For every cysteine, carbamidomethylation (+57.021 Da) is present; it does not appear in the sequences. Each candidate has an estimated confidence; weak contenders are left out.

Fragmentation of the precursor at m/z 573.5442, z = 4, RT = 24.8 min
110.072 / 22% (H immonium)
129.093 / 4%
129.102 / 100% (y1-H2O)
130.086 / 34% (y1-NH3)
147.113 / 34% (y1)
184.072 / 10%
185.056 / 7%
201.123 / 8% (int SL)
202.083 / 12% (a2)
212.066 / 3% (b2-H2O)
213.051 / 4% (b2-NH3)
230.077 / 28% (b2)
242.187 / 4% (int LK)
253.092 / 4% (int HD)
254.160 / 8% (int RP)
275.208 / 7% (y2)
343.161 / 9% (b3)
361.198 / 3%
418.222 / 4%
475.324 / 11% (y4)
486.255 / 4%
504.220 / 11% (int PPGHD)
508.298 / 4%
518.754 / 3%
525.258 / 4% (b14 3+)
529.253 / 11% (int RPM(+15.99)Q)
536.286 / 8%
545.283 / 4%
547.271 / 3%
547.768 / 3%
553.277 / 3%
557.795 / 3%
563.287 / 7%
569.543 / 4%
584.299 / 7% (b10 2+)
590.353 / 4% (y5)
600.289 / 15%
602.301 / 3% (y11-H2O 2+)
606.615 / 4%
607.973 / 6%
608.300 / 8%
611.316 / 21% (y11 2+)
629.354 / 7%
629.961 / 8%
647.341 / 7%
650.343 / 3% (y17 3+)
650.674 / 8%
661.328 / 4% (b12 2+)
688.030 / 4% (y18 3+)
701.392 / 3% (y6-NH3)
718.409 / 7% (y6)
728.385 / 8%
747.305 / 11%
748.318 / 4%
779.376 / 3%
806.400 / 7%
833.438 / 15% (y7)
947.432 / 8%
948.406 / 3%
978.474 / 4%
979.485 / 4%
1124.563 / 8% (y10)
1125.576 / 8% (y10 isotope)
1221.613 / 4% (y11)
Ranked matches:
1) NDLKRPM(+15.99)QAPPGHDQDSLKK | near certain, 99%
Modified residues: oxidation on M7
Elemental formula: C96H159N31O32S
Monoisotopic mass: 2290.1488 Da
Bonds covered: 11 of 19
Protein match: Golgi-associated PDZ and coiled-coil motif-containing protein (GOPC, Q9HD26)
Residues: 260-279
Taxon: Homo sapiens
Neutral mass: 2290.148 Da

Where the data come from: The sample under study is from Homo sapiens. The protease here was trypsin. Precursor fragmentation: HCD.